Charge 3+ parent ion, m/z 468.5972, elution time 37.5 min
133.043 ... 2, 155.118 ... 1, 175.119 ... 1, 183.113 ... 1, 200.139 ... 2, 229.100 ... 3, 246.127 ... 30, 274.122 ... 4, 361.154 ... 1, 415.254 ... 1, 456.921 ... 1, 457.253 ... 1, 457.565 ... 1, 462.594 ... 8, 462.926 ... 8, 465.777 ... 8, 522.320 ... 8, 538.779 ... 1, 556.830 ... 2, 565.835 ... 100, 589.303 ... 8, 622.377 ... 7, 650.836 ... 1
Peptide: C(cam)ISLTNLALSRR
Assignment confidence: 99%
Modifications: carbamidomethylation on C1
Monoisotopic mass: 1402.7715 Da
Precursor error: -1.2 ppm
Share of listed intensity explained: 89%
Bond coverage: 6 of 11
What each peak is: 565.835: y10^2; 246.127: a2; 465.777: y8^2; 462.926: precursor-NH3^3; 462.594: precursor-H2O^3; 522.320: y9^2; 622.377: y11^2; 274.122: b2; 133.043: a1; 556.830: y10-H2O^2; 175.119: y1; 415.254: y7^2; 361.154: b3

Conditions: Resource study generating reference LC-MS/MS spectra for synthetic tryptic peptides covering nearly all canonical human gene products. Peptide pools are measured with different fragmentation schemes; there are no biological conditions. Sample conditions: run type: standard. Fragmentation was done with HCD. The sample consists of synthetic peptides.